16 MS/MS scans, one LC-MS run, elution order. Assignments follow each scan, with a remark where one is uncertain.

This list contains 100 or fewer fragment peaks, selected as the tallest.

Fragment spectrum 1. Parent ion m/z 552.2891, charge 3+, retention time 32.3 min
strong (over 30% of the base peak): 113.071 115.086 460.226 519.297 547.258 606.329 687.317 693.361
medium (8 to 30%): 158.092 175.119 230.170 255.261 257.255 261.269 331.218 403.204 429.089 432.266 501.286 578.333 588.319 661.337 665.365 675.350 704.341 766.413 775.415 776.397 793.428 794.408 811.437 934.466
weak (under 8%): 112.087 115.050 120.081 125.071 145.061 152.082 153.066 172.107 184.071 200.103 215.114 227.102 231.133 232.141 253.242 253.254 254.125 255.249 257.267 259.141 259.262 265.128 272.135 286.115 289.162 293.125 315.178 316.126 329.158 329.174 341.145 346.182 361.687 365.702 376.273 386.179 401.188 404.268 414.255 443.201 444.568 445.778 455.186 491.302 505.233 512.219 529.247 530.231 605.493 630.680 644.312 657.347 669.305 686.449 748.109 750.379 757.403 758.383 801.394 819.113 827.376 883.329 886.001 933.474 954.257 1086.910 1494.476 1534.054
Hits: {"[TMT6plex]-TTSSSTRRSGGGGGR isolated at M+2": "90%"}
Chemical formula: C60[13C]4H114N25[15N]O25
Explained intensity: 61%
Protein: Keratin, type II cytoskeletal 1 (KRT1, P04264)
Marked peaks: {"547.258": "y7", "460.226": "y6", "606.329": "b4", "519.297": "b3", "693.361": "b5", "675.350": "b5-H2O", "776.397": "b6-H2O", "794.408": "b6", "403.204": "y5", "665.365": "a5", "588.319": "b4-H2O", "578.333": "a4", "432.266": "b2", "766.413": "a6", "331.218": "b1", "158.092": "y1-NH3", "501.286": "b3-H2O", "230.170": "cleaved tag", "175.119": "y1", "386.179": "y5-NH3", "215.114": "y2-NH3", "443.201": "y6-NH3", "346.182": "y4", "329.158": "y4-NH3", "272.135": "y3-NH3", "530.231": "y7-NH3", "529.247": "y7-H2O", "491.302": "a3", "289.162": "y3", "112.087": "immonium R-NH3", "145.061": "internal SG", "115.050": "internal GG", "414.255": "b2-H2O", "404.268": "a2", "232.141": "y2", "265.128": "y7-H2O++"}

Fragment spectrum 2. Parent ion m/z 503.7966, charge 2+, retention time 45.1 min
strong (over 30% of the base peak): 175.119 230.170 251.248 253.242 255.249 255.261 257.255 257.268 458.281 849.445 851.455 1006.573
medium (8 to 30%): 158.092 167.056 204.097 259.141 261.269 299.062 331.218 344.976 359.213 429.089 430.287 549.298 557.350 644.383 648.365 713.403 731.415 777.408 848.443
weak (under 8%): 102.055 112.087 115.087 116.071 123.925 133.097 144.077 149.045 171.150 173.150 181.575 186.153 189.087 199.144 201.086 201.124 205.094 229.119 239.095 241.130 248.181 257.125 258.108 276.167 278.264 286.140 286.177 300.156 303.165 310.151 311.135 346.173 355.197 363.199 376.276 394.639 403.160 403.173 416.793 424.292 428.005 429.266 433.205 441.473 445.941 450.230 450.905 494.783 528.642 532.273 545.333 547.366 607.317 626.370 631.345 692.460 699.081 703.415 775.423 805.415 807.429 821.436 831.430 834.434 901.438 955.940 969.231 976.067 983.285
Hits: {"[TMT6plex]-EVVSSTR": "90%"}
Chemical formula: C39[13C]4H76N11[15N]O15
Explained intensity: 35%
Marked peaks: {"1006.573": "precursor", "230.170": "cleaved tag", "458.281": "b2", "175.119": "y1", "557.350": "b3", "359.213": "b1", "648.365": "y6", "644.383": "b4", "158.092": "y1-NH3", "259.141": "y2-NH3", "331.218": "a1", "549.298": "y5", "713.403": "b5-H2O", "430.287": "a2", "731.415": "b5", "626.370": "b4-H2O", "433.205": "y4-NH3", "346.173": "y3-NH3", "450.230": "y4", "494.783": "precursor-H2O++", "703.415": "a5", "112.087": "immonium R-NH3", "276.167": "y2", "102.055": "immonium E", "363.199": "y3", "286.177": "internal VVS", "631.345": "y6-NH3", "532.273": "y5-NH3"}

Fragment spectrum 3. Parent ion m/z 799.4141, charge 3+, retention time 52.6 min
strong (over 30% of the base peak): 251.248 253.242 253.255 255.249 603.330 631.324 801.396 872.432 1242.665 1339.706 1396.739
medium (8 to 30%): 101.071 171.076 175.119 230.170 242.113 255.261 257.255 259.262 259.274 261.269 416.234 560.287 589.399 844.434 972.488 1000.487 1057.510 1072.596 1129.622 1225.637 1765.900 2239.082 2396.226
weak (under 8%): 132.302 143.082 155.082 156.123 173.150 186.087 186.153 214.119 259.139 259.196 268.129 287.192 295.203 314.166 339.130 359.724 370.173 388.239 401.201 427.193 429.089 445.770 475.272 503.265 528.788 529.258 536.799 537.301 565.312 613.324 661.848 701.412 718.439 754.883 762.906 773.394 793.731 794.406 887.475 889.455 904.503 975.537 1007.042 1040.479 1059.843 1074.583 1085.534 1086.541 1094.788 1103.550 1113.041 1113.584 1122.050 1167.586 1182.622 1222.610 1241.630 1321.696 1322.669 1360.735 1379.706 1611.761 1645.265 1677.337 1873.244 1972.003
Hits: {"[TMT6plex]-GESGAP[Oxidation]GAQGPP[Oxidation]GPAGEEGK[TMT6plex]R": "75%", "something else": "25%"}
Marked peaks: {"1242.665": "y10", "631.324": "b5", "1339.706": "y11", "603.330": "a5", "801.396": "b7", "1396.739": "y12", "872.432": "b8", "560.287": "b4", "844.434": "a8", "1057.510": "b10", "230.170": "cleaved tag", "2396.226": "precursor", "1000.487": "b9", "171.076": "internal P[Oxidation]G", "1225.637": "y10-NH3", "416.234": "b2", "1765.900": "y16", "1072.596": "y8", "1129.622": "y9", "972.488": "a9", "589.399": "y3", "175.119": "y1", "101.071": "immonium Q", "242.113": "internal GAP[Oxidation]", "370.173": "internal P[Oxidation]GAQ", "155.082": "internal GP", "718.439": "y4", "904.503": "y6", "388.239": "a2", "287.192": "b1", "661.848": "y11-NH3++", "268.129": "internal GPP[Oxidation]", "773.394": "a7", "503.265": "b3", "427.193": "internal P[Oxidation]GAQG", "1321.696": "y11-H2O", "1379.706": "y12-NH3", "565.312": "y9++", "975.537": "y7", "701.412": "y4-NH3", "1040.479": "b10-NH3", "536.799": "y8++", "762.906": "y13++", "887.475": "y6-NH3", "359.724": "y4++", "475.272": "a3", "143.082": "internal P[Oxidation]G-CO", "295.203": "y3++", "186.087": "internal QG", "793.731": "precursor-NH3+++", "259.196": "a1"}

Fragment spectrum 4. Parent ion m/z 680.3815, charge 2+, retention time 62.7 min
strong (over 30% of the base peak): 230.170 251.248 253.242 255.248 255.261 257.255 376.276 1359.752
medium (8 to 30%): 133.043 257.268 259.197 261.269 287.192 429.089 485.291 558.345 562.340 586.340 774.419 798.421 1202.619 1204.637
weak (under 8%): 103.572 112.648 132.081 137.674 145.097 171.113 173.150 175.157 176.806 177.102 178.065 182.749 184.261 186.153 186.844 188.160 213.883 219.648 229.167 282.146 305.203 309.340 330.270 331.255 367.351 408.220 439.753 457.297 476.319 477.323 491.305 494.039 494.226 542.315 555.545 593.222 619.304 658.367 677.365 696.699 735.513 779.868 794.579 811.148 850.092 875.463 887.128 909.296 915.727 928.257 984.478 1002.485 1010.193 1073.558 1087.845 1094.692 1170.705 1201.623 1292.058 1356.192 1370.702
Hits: {"[TMT6plex]-GPTTPDADK[TMT6plex]": "99%"}
Chemical formula: C53[13C]8H100N12[15N]2O20
Explained intensity: 31%
Protein: Glutamate dehydrogenase (A0A3Q2DEG7)
Marked peaks: {"230.170": "cleaved tag", "376.276": "y1", "1359.752": "precursor", "774.419": "y5", "562.340": "y3", "586.340": "b4", "287.192": "b1", "558.345": "a4", "798.421": "b6", "485.291": "b3", "259.197": "a1", "457.297": "a3", "984.478": "b8", "1073.558": "y8", "677.365": "y4", "875.463": "y6", "491.305": "y2"}

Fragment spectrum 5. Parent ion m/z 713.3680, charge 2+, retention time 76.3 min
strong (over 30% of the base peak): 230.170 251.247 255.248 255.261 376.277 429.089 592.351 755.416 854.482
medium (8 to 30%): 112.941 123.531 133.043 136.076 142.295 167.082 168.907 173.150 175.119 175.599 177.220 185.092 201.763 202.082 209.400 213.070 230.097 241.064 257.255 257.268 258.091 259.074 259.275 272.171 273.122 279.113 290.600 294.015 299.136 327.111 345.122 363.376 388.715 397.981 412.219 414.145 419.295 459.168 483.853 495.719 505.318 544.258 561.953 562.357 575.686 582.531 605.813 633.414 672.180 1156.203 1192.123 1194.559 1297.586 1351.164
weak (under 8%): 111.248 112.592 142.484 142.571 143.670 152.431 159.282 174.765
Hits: {"C[Carbamidomethyl]PSNLVYSEK[TMT6plex]": "99%"}
Chemical formula: C59[13C]4H101N14[15N]O20S
Explained intensity: 34%
Protein: Acidic mammalian chitinase (A0A3Q2GB41)
Marked peaks: {"755.416": "y4", "376.277": "y1", "230.170": "cleaved tag", "592.351": "y3", "854.482": "y5", "133.043": "a1", "345.122": "b3", "505.318": "y2", "299.136": "internal PSN", "459.168": "b4", "258.091": "b2", "230.097": "a2", "327.111": "b3-H2O", "136.076": "immonium Y", "412.219": "internal PSNL"}

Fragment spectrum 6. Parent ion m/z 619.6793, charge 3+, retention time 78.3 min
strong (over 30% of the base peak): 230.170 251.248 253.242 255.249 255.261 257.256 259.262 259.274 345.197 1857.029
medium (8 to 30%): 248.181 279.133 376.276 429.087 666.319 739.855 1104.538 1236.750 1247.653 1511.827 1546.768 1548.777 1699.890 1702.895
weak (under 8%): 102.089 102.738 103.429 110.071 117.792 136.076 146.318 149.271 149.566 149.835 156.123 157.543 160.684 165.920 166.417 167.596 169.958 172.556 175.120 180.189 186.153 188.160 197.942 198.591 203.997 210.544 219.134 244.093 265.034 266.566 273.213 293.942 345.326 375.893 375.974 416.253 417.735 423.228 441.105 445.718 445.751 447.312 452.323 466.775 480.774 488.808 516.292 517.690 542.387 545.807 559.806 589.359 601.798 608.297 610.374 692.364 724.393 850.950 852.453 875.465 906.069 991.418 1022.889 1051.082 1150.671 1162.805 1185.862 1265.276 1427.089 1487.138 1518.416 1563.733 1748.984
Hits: {"[TMT6plex]-N[Deamidated]K[TMT6plex]EEASEYAK[TMT6plex]": "90%"}
Chemical formula: C73[13C]12H136N15[15N]3O27
Explained intensity: 18%
Protein: 40S ribosomal protein S6 (A0A3Q2FT16)
Marked peaks: {"230.170": "cleaved tag", "1857.029": "precursor", "345.197": "b1", "1247.653": "b7", "376.276": "y1", "447.312": "y2", "610.374": "y3", "136.076": "immonium Y", "416.253": "b3++", "480.774": "b4++", "559.806": "b6++", "516.292": "b5++"}

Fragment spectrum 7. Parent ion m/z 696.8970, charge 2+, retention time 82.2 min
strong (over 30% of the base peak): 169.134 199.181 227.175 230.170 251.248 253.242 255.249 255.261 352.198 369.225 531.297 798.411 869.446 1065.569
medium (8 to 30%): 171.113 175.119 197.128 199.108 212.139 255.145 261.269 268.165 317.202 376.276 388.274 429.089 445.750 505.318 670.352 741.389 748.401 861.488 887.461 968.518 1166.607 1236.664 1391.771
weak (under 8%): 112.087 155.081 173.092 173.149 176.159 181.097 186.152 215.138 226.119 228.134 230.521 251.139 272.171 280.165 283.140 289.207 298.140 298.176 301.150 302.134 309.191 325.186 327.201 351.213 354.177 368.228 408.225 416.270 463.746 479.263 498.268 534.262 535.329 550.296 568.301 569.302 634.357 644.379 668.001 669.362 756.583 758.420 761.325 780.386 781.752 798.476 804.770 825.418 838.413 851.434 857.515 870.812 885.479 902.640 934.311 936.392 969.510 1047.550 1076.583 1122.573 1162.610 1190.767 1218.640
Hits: {"[TMT6plex]-SVDLNEEK[TMT6plex] isolated at M+1": "99%"}
Chemical formula: C54[13C]8H104N12[15N]2O21
Explained intensity: 22%
Marked peaks: {"869.446": "b6-H2O", "230.170": "cleaved tag", "531.297": "b3", "1391.771": "precursor", "317.202": "b1", "376.276": "y1", "741.389": "b5-NH3", "887.461": "b6", "861.488": "y5", "748.401": "y4", "505.318": "y2", "388.274": "a2", "289.207": "a1", "416.270": "b2", "644.379": "b4", "758.420": "b5", "634.357": "y3"}

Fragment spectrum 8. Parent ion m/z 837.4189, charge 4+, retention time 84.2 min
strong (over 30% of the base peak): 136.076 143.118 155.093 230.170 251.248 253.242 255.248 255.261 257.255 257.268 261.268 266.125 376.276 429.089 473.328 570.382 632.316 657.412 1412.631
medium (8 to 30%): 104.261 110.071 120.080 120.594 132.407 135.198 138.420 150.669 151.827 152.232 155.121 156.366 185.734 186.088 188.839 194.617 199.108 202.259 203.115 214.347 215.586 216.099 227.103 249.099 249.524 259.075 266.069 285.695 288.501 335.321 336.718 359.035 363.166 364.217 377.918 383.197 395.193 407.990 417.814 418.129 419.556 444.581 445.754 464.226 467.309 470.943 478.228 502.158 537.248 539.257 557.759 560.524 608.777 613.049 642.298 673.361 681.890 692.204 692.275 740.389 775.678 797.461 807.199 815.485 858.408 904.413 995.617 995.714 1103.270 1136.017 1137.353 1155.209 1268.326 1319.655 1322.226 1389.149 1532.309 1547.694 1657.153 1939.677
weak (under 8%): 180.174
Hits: {"HQPTPAPEPPQK[TMT6plex]DDDEEEYVSASPPK[TMT6plex]": "90%"}
Chemical formula: C141[13C]8H226N34[15N]2O51
Explained intensity: 32%
Protein: Death-associated protein (A0A3Q2CCU6)
Marked peaks: {"473.328": "y2", "570.382": "y3", "376.276": "y1", "266.125": "b2", "230.170": "cleaved tag", "657.412": "y4", "136.076": "immonium Y", "632.316": "b6", "285.695": "y3++", "110.071": "immonium H", "464.226": "b4", "395.193": "internal PAPE", "249.099": "b2-NH3", "815.485": "y6", "858.408": "b8", "1389.149": "b23++"}

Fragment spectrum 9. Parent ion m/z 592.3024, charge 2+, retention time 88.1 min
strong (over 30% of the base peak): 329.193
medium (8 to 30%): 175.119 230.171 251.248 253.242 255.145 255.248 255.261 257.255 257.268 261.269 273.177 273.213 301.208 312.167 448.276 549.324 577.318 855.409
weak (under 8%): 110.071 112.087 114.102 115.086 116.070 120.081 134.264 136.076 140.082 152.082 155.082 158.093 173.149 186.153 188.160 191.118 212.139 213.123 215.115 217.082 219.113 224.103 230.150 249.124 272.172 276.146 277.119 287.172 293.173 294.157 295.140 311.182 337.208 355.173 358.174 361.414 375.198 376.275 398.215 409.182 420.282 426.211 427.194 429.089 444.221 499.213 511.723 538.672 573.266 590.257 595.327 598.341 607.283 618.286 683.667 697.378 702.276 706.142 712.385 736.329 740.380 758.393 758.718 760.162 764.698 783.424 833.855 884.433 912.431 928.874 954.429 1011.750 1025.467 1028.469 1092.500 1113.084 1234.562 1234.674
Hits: {"[TMT6plex]-AFEYN[Deamidated]GPR": "99%"}
Chemical formula: C51[13C]4H79N12[15N]O16
Explained intensity: 54%
Protein: Protein disulfide-isomerase A4 (A0A3Q2CL01)
Marked peaks: {"329.193": "y3", "577.318": "b3", "230.171": "cleaved tag", "175.119": "y1", "255.145": "y2-NH3", "855.409": "b5", "301.208": "b1", "312.167": "y3-NH3", "549.324": "a3", "448.276": "b2", "273.213": "a1", "444.221": "y4", "136.076": "immonium Y", "155.082": "internal GP", "158.093": "y1-NH3", "740.380": "b4", "277.119": "internal FE", "272.172": "y2", "420.282": "a2", "112.087": "immonium R-NH3", "427.194": "y4-NH3", "120.081": "immonium F", "712.385": "a4", "607.283": "y5", "426.211": "y4-H2O", "311.182": "y3-H2O", "884.433": "a6", "249.124": "internal FE-CO", "912.431": "b6", "590.257": "y5-NH3", "736.329": "y6"}

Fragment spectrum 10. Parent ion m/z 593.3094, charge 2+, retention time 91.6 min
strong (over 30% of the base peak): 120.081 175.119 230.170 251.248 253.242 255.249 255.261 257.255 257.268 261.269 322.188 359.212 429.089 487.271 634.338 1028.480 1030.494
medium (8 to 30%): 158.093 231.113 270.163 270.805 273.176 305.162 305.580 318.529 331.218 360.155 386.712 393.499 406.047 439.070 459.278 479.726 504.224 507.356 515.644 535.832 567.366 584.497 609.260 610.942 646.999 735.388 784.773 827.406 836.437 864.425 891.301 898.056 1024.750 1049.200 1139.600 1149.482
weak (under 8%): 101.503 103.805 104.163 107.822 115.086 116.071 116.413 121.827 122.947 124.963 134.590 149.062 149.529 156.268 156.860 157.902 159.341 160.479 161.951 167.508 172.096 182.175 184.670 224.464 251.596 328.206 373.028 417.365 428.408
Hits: {"[TMT6plex]-EQFTEFR": "98%"}
Chemical formula: C51[13C]4H81N12[15N]O16
Explained intensity: 28%
Protein: Calumenin b (A0A3Q2CDK3)
Marked peaks: {"120.081": "immonium F", "322.188": "y2", "175.119": "y1", "230.170": "cleaved tag", "487.271": "b2", "634.338": "b3", "359.212": "b1", "836.437": "a5", "827.406": "y6", "735.388": "b4", "864.425": "b5", "305.162": "y2-NH3", "158.093": "y1-NH3", "331.218": "a1", "459.278": "a2"}

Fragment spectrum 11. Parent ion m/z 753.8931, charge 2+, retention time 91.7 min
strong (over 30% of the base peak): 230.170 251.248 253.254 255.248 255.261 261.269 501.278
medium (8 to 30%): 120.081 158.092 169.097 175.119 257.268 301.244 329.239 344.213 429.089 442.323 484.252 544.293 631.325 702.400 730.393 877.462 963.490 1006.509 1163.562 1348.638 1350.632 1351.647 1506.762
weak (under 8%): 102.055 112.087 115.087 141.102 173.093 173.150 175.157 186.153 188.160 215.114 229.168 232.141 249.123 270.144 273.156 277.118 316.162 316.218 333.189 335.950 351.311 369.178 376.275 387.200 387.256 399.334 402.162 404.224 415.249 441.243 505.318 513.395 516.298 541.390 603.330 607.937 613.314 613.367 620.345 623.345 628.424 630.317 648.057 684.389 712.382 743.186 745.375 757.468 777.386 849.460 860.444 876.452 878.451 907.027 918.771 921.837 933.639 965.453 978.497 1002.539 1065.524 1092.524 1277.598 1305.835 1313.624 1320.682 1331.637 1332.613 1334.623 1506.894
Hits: {"[TMT6plex]-NAESVFEPATGR": "75%", "something else": "25%"}
Marked peaks: {"230.170": "cleaved tag", "501.278": "y5", "631.325": "b4", "730.393": "b5", "344.213": "b1", "1006.509": "b7", "175.119": "y1", "877.462": "b6", "544.293": "b3", "484.252": "y5-NH3", "120.081": "immonium F", "702.400": "a5", "963.490": "y9", "158.092": "y1-NH3", "1163.562": "y11", "316.162": "y3-NH3", "316.218": "a1", "215.114": "y2-NH3", "387.256": "a2", "270.144": "internal PAT", "415.249": "b2", "1092.524": "y10", "777.386": "y7", "516.298": "a3", "232.141": "y2", "712.382": "b5-H2O", "112.087": "immonium R-NH3", "333.189": "y3", "102.055": "immonium E", "387.200": "y4-NH3", "603.330": "a4", "630.317": "y6", "613.314": "b4-H2O", "404.224": "y4", "876.452": "y8", "745.375": "precursor-NH3++", "860.444": "b6-NH3"}

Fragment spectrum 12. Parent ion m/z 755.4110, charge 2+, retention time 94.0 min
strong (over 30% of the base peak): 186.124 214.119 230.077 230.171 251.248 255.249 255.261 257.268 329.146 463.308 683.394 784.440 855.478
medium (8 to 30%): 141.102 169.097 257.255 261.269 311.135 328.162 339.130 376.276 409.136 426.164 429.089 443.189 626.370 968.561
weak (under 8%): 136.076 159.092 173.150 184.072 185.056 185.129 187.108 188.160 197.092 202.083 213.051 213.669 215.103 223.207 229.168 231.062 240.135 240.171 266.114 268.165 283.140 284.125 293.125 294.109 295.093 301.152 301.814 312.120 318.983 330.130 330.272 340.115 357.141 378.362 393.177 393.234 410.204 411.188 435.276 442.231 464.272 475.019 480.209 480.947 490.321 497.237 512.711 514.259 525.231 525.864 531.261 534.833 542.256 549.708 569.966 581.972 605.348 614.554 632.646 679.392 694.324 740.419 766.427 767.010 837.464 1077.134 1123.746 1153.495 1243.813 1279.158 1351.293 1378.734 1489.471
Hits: {"NVNDVIATGYSK[TMT6plex]": "99%"}
Chemical formula: C63[13C]4H109N16[15N]O22
Explained intensity: 57%
Protein: Large ribosomal subunit protein P2 (A0A3Q2FYG6)
Marked peaks: {"186.124": "a2", "855.478": "y6", "230.171": "cleaved tag", "214.119": "b2", "784.440": "y5", "683.394": "y4", "463.308": "y2", "230.077": "internal ND", "329.146": "internal VND", "968.561": "y7", "443.189": "b4", "376.276": "y1", "626.370": "y3", "328.162": "b3", "426.164": "b4-NH3", "311.135": "b3-NH3", "202.083": "internal ND-CO", "136.076": "immonium Y", "837.464": "y6-H2O", "766.427": "y5-H2O", "197.092": "b2-NH3", "442.231": "internal NDVI", "185.129": "internal IA", "525.231": "b5-NH3", "542.256": "b5", "1378.734": "y11-NH3", "187.108": "internal DV-CO", "393.177": "internal ATGY", "215.103": "internal DV", "514.259": "a5"}

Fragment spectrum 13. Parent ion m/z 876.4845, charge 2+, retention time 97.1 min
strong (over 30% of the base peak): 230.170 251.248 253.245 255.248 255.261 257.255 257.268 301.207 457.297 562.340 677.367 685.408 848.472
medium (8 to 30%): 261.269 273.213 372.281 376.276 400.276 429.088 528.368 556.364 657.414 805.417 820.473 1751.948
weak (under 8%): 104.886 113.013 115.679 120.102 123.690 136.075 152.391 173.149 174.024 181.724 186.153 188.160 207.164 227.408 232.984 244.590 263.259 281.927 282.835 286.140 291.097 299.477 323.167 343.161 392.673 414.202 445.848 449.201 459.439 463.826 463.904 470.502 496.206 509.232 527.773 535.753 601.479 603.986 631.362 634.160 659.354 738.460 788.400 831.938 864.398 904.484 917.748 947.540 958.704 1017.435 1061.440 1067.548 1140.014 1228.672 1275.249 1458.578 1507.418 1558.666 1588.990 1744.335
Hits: {"[TMT6plex]-AVGVEYVQN[Deamidated]GEK[TMT6plex]": "99%"}
Chemical formula: C72[13C]8H128N16[15N]2O25
Explained intensity: 46%
Marked peaks: {"230.170": "cleaved tag", "562.340": "y3", "685.408": "b5", "301.207": "b1", "848.472": "b6", "457.297": "b3", "677.367": "y4", "273.213": "a1", "400.276": "b2", "376.276": "y1", "556.364": "b4", "528.368": "a4", "820.473": "a6", "1751.948": "precursor", "657.414": "a5", "372.281": "a2", "1067.548": "y7", "659.354": "y4-H2O", "947.540": "b7", "449.201": "internal GVEY", "788.400": "y5-NH3", "136.075": "immonium Y", "343.161": "internal VQN[Deamidated]", "286.140": "internal GVE"}

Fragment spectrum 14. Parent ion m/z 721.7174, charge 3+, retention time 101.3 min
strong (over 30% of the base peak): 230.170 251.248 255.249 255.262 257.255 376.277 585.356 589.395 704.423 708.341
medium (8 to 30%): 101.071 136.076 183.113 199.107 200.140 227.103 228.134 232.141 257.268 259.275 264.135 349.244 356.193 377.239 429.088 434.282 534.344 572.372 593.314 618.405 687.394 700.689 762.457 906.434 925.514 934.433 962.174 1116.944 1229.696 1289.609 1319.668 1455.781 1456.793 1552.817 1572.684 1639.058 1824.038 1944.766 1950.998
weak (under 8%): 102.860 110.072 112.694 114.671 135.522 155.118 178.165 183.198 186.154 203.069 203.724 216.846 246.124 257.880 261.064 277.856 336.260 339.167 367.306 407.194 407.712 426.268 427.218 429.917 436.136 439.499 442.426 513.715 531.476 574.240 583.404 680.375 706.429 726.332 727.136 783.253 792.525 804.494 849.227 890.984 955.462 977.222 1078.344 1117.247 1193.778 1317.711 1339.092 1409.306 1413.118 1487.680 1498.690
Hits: {"[TMT6plex]-FTDDPEPTVEVN[Deamidated]GRK[TMT6plex]": "99%"}
Chemical formula: C89[13C]8H153N21[15N]2O32
Explained intensity: 30%
Protein: Glutathione reductase (A0A3Q2DLQ3)
Marked peaks: {"708.341": "b4", "230.170": "cleaved tag", "589.395": "y3", "704.423": "y4", "376.277": "y1", "934.433": "b6", "1229.696": "y9", "593.314": "b3", "687.394": "y4-NH3", "572.372": "y3-NH3", "1455.781": "y11", "349.244": "a1", "377.239": "b1", "906.434": "a6", "1552.817": "y12-H2O", "427.218": "internal EPTV"}

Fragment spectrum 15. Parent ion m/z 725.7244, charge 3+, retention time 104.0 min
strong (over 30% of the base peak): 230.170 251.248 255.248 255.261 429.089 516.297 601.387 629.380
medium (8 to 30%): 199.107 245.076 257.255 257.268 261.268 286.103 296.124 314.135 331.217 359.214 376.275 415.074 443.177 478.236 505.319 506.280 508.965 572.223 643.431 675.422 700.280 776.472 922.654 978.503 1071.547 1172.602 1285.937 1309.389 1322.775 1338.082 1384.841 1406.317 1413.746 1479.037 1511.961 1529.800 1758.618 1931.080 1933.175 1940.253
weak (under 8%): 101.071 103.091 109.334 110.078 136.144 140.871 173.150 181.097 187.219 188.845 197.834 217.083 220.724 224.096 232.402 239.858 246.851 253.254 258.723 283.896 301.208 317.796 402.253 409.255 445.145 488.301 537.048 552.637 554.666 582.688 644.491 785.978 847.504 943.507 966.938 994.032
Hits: {"[TMT6plex]-ATGGIPTDEEQATGLEK[TMT6plex]": "99%"}
Chemical formula: C87[13C]8H157N21[15N]2O34
Explained intensity: 39%
Protein: Cytochrome c oxidase subunit 5B, mitochondrial (A0A3Q2CPT2)
Marked peaks: {"629.380": "b5", "601.387": "a5", "230.170": "cleaved tag", "516.297": "b4", "376.275": "y1", "505.319": "y2", "675.422": "y4", "776.472": "y5", "314.135": "internal PTD", "572.223": "internal PTDEE", "296.124": "internal PTD-H2O", "700.280": "internal PTDEEQ", "443.177": "internal PTDE", "1071.547": "b9", "301.208": "b1", "847.504": "y6", "101.071": "immonium Q", "402.253": "b2", "488.301": "a4"}

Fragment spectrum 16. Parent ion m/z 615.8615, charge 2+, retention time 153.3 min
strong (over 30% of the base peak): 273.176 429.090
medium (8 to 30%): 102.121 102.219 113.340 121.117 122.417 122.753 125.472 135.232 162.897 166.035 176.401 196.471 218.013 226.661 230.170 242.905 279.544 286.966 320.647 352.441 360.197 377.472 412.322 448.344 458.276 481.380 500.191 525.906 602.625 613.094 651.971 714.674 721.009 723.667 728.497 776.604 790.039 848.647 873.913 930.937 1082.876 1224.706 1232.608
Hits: none found

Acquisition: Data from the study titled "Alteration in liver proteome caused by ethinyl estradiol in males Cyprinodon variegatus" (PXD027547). The biological source of the sample is Cyprinodon variegatus. Sample details: run type: fraction series; material: liver; sex: male; TMT mix: 5 ethinyl estradiol 100 ng/L pools and 5 solvent control (DMSO) pools; time: 7 days exposure. Digest: trypsin. Run on LTQ Orbitrap Elite.